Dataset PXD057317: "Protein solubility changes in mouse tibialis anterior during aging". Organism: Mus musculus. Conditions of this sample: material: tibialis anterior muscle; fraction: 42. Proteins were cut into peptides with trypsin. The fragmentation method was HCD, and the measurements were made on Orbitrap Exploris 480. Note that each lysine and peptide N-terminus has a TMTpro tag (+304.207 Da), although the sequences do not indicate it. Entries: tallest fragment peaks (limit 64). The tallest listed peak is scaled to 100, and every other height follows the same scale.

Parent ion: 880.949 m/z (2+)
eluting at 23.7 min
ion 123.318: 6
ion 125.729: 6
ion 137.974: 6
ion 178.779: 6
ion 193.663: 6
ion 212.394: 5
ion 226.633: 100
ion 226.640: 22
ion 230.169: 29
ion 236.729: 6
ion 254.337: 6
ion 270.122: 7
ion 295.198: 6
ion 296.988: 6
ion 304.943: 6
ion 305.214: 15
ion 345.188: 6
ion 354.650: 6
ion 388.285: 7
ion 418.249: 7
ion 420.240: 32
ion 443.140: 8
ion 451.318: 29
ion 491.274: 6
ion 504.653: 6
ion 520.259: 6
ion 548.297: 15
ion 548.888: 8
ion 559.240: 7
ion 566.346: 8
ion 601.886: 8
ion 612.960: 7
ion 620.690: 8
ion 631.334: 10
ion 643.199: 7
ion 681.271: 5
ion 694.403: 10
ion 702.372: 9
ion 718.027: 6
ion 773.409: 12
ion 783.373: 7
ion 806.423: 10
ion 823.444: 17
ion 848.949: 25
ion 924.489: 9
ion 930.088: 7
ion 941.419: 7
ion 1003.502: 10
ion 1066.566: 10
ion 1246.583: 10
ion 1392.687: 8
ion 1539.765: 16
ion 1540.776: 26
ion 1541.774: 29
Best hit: DQM[Oxidation]AATEQDK - 99%
Mods: oxidation on M3
Share of listed intensity explained: 35%
Bond coverage: 8 of 9
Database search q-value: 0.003
Order taken from the database: none
Fragment annotation:
y1 451.318
y2 566.346
y3 694.403
y4 823.444
y5 924.489
y7 1066.566
b1 420.240
b2 548.297
y4-NH3 806.423
b3-CH4SO 631.334
b4-CH4SO 702.372
b5-CH4SO 773.409
b7-CH4SO 1003.502
b9-CH4SO 1246.583
precursor-CH4SO++ 848.949
whole tag 305.214